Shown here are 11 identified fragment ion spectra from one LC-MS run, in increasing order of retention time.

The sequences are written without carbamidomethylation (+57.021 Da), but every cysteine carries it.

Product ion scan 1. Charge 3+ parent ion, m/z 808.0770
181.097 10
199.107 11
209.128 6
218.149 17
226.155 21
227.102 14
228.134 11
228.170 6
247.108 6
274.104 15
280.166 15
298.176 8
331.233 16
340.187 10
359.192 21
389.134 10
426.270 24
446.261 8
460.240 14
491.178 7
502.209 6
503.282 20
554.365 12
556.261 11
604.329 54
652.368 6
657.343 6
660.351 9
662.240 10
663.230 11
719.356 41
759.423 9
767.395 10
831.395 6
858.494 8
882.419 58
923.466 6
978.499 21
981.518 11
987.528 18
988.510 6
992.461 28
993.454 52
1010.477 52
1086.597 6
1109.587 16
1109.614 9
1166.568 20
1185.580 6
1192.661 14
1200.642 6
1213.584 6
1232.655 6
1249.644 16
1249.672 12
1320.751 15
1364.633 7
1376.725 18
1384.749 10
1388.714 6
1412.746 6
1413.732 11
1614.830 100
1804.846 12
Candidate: KPTVKPELTDM[+15.9949]GVQYDTGDLAK
Est. probability: 99%
Modified residues: oxidation on M11 | Explained intensity: 61% | Cleavages seen: 14 of 21 | Stretches of unproven order: K1-P2, T3-V4, P6-D10, A21-K22
Peak labels: 181.097: internal-PT-H2O; 199.107: internal-PT; 209.128: b2-NH3; 218.149: y2; 226.155: b2; 227.102: internal-PE; 228.134: internal-VQ; 228.170: internal-VK; 274.104: internal-DTG; 280.166: internal-PTV-H2O; 298.176: internal-PTV; 331.233: y3; 340.187: internal-PEL; 426.270: b4; 446.261: y4; 503.282: y5; 554.365: b5; 556.261: internal-PELTD; 604.329: y6; 652.368: internal-PTVKPE; 657.343: b12++; 719.356: y7; 882.419: y8; 992.461: y9-H2O; 993.454: y9-NH3; 1010.477: y9; 1109.614: b10; 1166.568: y11; 1192.661: b11-CH4SO; 1249.672: b12-CH4SO; 1364.633: y13-CH4SO; 1384.749: a13; 1412.746: b13; 1804.846: y17-CH4SO

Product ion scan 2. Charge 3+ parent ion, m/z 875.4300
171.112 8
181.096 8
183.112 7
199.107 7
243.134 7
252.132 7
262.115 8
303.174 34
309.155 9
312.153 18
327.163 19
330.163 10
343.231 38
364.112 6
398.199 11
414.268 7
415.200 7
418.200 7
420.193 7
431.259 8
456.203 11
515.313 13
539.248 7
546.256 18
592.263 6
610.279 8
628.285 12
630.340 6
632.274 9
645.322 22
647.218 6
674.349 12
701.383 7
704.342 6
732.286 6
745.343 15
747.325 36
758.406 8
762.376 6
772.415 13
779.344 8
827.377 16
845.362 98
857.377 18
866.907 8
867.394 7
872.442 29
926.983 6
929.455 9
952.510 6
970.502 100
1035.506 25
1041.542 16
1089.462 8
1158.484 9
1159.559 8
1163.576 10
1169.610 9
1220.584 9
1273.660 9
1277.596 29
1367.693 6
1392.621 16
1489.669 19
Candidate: LSELSSGGDGGEPAPTQAPTAADTAPVK
Est. probability: 90%
Modified residues: none | Explained intensity: 34% | Cleavages seen: 12 of 27 | Stretches of unproven order: L1-E3, L4-E12, P13-A14, P15-T16, P19-T20, P26-K28
Peak labels: 183.112: b2-H2O; 309.155: internal-PTQ-H2O; 312.153: b3-H2O; 327.163: internal-PTQ; 330.163: b3; 343.231: y3; 398.199: internal-APTQ; 414.268: y4; 456.203: internal-PTAAD; 515.313: y5; 630.340: y6; 701.383: y7; 772.415: y8; 952.510: y10-H2O; 970.502: y10; 1041.542: y11; 1089.462: b12; 1169.610: y12; 1367.693: y14
Likely co-fragmented peptide: FNPDGGQYNIVQDQR (2+, m/z 875.91): 262.115: b2; 303.174: y2; 418.200: y3; 546.256: y4; 645.322: y5; 758.406: y6; 1035.506: y8; 1163.576: y9; 1220.584: y10

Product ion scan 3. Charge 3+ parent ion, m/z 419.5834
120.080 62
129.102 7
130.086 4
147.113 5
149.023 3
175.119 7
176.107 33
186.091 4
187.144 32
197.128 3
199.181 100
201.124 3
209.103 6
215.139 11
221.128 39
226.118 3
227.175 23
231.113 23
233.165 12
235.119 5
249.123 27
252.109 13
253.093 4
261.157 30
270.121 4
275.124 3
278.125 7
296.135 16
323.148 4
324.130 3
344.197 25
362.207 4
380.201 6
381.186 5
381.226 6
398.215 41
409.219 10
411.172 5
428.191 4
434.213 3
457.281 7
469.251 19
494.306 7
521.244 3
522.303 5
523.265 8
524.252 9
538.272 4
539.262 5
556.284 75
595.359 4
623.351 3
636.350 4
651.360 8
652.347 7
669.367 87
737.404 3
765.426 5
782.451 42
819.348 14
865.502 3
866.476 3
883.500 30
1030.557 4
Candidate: LIFTILSAHNK
Est. probability: 99%
Modified residues: none | Explained intensity: 83% | Cleavages seen: 9 of 10 | Stretches of unproven order: none
Peak labels: 120.080: imm. F; 129.102: y1-H2O; 130.086: y1-NH3; 147.113: y1; 187.144: internal-TI-CO; 197.128: internal-TI-H2O; 199.181: a2; 201.124: internal-LS; 209.103: internal-AH; 215.139: internal-TI; 221.128: internal-FT-CO; 227.175: b2; 231.113: internal-FT-H2O; 249.123: internal-FT; 252.109: internal-HN; 261.157: y2; 278.125: internal-SAH-H2O; 296.135: internal-SAH; 323.148: internal-AHN; 344.197: internal-IFT-H2O; 362.207: internal-IFT; 380.201: y3-H2O; 381.186: y3-NH3; 398.215: y3; 409.219: internal-LSAH; 457.281: b4-H2O; 469.251: y4; 538.272: y5-H2O; 539.262: y5-NH3; 556.284: y5; 651.360: y6-H2O; 652.347: y6-NH3; 669.367: y6; 765.426: y7-NH3; 782.451: y7; 866.476: y8-NH3; 883.500: y8

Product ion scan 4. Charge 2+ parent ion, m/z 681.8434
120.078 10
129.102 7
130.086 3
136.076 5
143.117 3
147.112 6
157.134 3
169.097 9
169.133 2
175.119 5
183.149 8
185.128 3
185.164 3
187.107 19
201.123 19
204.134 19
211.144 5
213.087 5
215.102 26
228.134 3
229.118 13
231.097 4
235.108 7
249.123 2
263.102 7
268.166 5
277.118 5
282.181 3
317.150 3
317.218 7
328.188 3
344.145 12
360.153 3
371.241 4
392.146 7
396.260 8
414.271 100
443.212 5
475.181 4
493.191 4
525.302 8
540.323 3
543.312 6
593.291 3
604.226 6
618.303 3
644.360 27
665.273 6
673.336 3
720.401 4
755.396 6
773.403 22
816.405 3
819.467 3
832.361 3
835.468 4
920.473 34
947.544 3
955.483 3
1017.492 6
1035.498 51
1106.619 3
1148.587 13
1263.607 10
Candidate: VDIDFETEPLGK
Est. probability: 99%
Modified residues: none | Explained intensity: 82% | Cleavages seen: 11 of 11 | Stretches of unproven order: none
Peak labels: 129.102: y1-H2O; 130.086: y1-NH3; 147.112: y1; 183.149: internal-PL-CO; 187.107: a2; 201.123: internal-DI-CO; 204.134: y2; 211.144: internal-PL; 213.087: internal-ET-H2O; 215.102: b2; 229.118: internal-DI; 231.097: internal-ET; 235.108: internal-DF-CO; 249.123: internal-FE-CO; 263.102: internal-DF; 268.166: internal-PLG; 277.118: internal-FE; 317.218: y3; 328.188: b3; 344.145: internal-DID; 392.146: internal-DFE; 396.260: y4-H2O; 414.271: y4; 443.212: b4; 493.191: internal-DFET; 525.302: y5-H2O; 543.312: y5; 644.360: y6; 673.336: p-NH3++; 755.396: y7-H2O; 773.403: y7; 920.473: y8; 1017.492: y9-H2O; 1035.498: y9; 1148.587: y10; 1263.607: y11

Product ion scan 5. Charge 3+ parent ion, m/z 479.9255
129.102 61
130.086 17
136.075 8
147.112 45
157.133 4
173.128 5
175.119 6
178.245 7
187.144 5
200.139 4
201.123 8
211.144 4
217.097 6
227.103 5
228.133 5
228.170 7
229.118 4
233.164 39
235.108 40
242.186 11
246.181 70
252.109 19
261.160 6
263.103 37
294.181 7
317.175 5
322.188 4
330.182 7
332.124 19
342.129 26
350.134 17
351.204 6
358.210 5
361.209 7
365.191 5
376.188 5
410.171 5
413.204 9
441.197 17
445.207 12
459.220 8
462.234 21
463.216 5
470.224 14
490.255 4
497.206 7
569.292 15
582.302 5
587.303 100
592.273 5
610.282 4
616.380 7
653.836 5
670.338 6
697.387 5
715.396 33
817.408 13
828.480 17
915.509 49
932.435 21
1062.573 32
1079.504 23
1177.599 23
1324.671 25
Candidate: IFDFSLKPEDVK
Est. probability: 99%
Modified residues: none | Explained intensity: 78% | Cleavages seen: 11 of 11 | Stretches of unproven order: none
Peak labels: 129.102: y1-H2O; 130.086: y1-NH3; 147.112: y1; 173.128: internal-SL-CO; 201.123: internal-SL; 217.097: internal-FS-H2O; 227.103: internal-PE; 228.170: y2-H2O; 233.164: a2; 235.108: internal-FS; 242.186: internal-LK; 246.181: y2; 261.160: b2; 263.103: internal-FD; 332.124: internal-DFS-H2O; 342.129: internal-PED; 350.134: internal-DFS; 358.210: y6++; 361.209: y3; 376.188: b3; 410.171: internal-FDF; 441.197: internal-PEDV; 463.216: internal-DFSL; 470.224: internal-KPED; 490.255: y4; 497.206: internal-FDFS; 569.292: y5-H2O; 587.303: y5; 592.273: b5-H2O; 610.282: b5; 653.836: y11-H2O++; 697.387: y6-H2O; 715.396: y6; 828.480: y7; 915.509: y8; 1062.573: y9; 1177.599: y10; 1324.671: y11

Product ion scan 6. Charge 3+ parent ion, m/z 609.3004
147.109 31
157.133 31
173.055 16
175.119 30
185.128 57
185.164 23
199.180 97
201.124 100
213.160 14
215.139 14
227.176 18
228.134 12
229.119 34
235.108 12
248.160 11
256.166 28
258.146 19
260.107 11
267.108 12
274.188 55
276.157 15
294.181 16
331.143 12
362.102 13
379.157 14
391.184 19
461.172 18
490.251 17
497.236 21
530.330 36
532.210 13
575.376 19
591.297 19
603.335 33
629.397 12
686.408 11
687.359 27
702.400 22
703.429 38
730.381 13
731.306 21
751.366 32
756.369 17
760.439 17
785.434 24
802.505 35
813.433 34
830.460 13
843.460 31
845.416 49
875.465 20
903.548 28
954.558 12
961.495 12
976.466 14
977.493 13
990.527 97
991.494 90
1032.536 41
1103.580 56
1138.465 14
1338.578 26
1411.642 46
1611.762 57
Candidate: KLQDAMSAMVDQLM[+15.9949]TK
Est. probability: 90%
Modified residues: oxidation on M14 | Explained intensity: 8% | Cleavages seen: 5 of 15 | Stretches of unproven order: K1-M6, S7-A8, D11-M14, T15-K16
Peak labels: 248.160: y2; 687.359: b6; 751.366: y6; 756.369: b7-H2O; 845.416: b8; 976.466: b9
Likely co-fragmented peptide: LIDDMVAQALK (2+, m/z 608.83): 227.176: b2; 530.330: y5; 629.397: y6; 760.439: y7; 875.465: y8; 1103.580: y10

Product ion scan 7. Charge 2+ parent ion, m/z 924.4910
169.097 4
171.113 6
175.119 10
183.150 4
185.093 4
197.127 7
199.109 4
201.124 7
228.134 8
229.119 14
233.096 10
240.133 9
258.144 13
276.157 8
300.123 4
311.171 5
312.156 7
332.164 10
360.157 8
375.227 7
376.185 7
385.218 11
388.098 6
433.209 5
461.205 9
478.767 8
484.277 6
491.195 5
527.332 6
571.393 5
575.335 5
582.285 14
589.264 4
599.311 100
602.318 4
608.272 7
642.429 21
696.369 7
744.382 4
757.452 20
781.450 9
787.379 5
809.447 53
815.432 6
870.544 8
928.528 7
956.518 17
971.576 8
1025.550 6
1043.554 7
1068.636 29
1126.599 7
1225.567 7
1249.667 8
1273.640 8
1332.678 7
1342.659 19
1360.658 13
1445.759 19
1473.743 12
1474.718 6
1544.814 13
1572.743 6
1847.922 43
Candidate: RLDVDPIFSTESLVEK
Est. probability: 99%
Modified residues: none | Explained intensity: 54% | Cleavages seen: 10 of 15 | Stretches of unproven order: R1-D3, V4-D5, T10-E11, E15-K16
Peak labels: 201.124: internal-SL; 229.119: internal-LD; 258.144: y2-H2O; 276.157: y2; 312.156: internal-VDP; 375.227: y3; 385.218: b3; 478.767: b8++; 575.335: y5; 582.285: b5-NH3; 599.311: b5; 696.369: b6; 781.450: a7; 809.447: b7; 928.528: a8; 956.518: b8; 1025.550: b9-H2O; 1043.554: b9; 1126.599: b10-H2O; 1249.667: y11; 1273.640: b11; 1332.678: a12; 1342.659: b12-H2O; 1360.658: b12; 1445.759: y13-H2O; 1473.743: b13

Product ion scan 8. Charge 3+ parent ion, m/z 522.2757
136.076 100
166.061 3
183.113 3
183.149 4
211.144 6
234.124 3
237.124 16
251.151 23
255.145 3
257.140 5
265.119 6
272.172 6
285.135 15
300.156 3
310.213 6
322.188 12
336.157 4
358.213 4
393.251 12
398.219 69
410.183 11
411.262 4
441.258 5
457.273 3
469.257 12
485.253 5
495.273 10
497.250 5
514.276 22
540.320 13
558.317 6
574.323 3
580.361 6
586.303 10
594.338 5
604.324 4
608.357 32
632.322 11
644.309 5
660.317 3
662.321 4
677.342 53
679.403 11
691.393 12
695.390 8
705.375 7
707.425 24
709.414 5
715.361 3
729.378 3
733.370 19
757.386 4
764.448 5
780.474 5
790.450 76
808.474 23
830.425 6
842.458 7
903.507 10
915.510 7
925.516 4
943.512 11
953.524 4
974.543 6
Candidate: GSFGELALLYNQPR
Est. probability: 90%
Modified residues: none | Explained intensity: 28% | Cleavages seen: 5 of 13 | Stretches of unproven order: G1-L6, N11-Q12, P13-R14
Peak labels: 136.076: imm. Y; 255.145: y2-NH3; 272.172: y2; 300.156: internal-GEL; 497.250: y4-NH3; 514.276: y4; 644.309: b7-H2O; 660.317: y5-NH3; 662.321: b7; 677.342: y5; 757.386: b8-H2O; 903.507: y7; 974.543: y8

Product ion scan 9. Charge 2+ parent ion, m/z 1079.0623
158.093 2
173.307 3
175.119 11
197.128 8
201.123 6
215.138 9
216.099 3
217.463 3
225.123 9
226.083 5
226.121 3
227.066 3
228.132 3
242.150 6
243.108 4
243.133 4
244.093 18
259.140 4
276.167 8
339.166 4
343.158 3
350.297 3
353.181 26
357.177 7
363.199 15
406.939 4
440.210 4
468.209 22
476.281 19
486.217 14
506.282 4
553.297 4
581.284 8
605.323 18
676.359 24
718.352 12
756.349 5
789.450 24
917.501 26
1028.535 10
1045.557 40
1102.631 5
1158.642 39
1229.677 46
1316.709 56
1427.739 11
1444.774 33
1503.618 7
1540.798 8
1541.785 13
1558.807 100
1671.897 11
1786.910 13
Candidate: ELQDINQSALQQLAELSTR
Est. probability: 99%
Modified residues: none | Explained intensity: 90% | Cleavages seen: 17 of 18 | Stretches of unproven order: E1-L2
Peak labels: 158.093: y1-NH3; 175.119: y1; 201.123: internal-LS; 215.138: a2; 216.099: internal-QS; 225.123: b2-H2O; 228.132: internal-IN; 242.150: internal-LQ; 243.108: internal-NQ; 243.133: b2; 244.093: internal-QD; 259.140: y2-NH3; 276.167: y2; 343.158: internal-DIN; 353.181: b3-H2O; 357.177: internal-LQD; 363.199: y3; 468.209: b4-H2O; 476.281: y4; 486.217: b4; 581.284: b5-H2O; 605.323: y5; 676.359: y6; 789.450: y7; 917.501: y8; 1028.535: y9-NH3; 1045.557: y9; 1158.642: y10; 1229.677: y11; 1316.709: y12; 1427.739: y13-NH3; 1444.774: y13; 1540.798: y14-H2O; 1541.785: y14-NH3; 1558.807: y14; 1671.897: y15; 1786.910: y16

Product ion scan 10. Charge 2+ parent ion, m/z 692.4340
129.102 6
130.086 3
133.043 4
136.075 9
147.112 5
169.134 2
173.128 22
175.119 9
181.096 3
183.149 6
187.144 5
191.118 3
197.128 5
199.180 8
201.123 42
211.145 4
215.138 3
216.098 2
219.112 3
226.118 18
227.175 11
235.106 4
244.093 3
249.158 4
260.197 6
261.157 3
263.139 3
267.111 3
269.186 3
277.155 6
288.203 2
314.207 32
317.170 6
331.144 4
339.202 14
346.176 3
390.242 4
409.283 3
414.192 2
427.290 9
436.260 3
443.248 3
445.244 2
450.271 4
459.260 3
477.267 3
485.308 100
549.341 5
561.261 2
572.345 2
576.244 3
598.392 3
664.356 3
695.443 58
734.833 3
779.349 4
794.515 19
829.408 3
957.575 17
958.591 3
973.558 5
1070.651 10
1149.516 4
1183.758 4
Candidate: SIIIYVPIPQLK
Est. probability: 99%
Modified residues: none | Explained intensity: 79% | Cleavages seen: 9 of 11 | Stretches of unproven order: S1-I2, P9-Q10
Peak labels: 129.102: y1-H2O; 130.086: y1-NH3; 136.075: imm. Y; 147.112: y1; 169.134: internal-VP-CO; 173.128: a2; 183.149: internal-PI-CO; 197.128: internal-VP; 199.180: internal-II-CO; 201.123: b2; 211.145: internal-PI; 226.118: internal-PQ; 227.175: internal-II; 249.158: internal-IY-CO; 260.197: y2; 263.139: internal-YV; 277.155: internal-IY; 314.207: b3; 339.202: internal-IPQ; 409.283: b4-H2O; 427.290: b4; 485.308: y4; 549.341: internal-PIPQL; 572.345: b5-H2O; 598.392: y5; 695.443: y6; 794.515: y7; 957.575: y8; 1070.651: y9; 1183.758: y10

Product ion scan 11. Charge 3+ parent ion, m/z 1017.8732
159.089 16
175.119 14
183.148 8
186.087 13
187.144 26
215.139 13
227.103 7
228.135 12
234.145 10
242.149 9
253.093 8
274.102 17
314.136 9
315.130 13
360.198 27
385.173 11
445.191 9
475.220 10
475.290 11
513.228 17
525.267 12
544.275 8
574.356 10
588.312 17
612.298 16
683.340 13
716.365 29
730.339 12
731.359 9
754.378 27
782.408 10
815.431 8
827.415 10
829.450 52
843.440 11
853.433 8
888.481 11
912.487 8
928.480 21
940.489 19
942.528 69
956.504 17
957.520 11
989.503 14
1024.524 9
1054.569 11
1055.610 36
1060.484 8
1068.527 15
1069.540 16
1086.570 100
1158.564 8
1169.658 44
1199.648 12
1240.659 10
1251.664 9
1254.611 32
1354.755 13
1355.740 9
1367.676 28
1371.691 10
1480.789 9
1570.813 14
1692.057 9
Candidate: GGAEPLPEGLFWLLVTGDIPTDAQVAAVSK
Est. probability: 90%
Modified residues: none | Explained intensity: 38% | Cleavages seen: 14 of 29 | Stretches of unproven order: G1-A3, P5-L6, P7-F11, V15-T16, G17-D18, P20-T21, D22-Q24, A26-V28, S29-K30
Peak labels: 159.089: imm. W; 186.087: b3; 234.145: y2; 242.149: internal-VAA; 274.102: internal-TGD; 314.136: internal-PTD; 315.130: b4; 385.173: internal-PTDA; 475.290: y5; 513.228: internal-PTDAQ; 525.267: b6; 544.275: internal-PEGLF; 574.356: y6; 612.298: internal-PTDAQV; 888.481: y9; 1068.527: b11; 1069.540: y11-NH3; 1086.570: y11; 1199.648: y12; 1254.611: b12; 1367.676: b13; 1371.691: y14; 1480.789: b14

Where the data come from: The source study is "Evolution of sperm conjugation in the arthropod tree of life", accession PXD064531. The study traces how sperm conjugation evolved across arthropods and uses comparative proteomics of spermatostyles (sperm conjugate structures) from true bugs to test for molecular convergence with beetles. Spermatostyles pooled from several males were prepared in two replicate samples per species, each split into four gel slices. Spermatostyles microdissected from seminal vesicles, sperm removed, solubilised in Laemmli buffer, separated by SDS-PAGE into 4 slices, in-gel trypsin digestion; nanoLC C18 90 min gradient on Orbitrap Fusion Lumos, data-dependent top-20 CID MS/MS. The sample: organism: Cuerna striata; material: spermatostyles (pooled from several males); extract: SDS-PAGE gel slice, in-gel tryptic digest; fraction: gel slice 2. Digestion was done with trypsin. The peptides were measured on Orbitrap Fusion Lumos.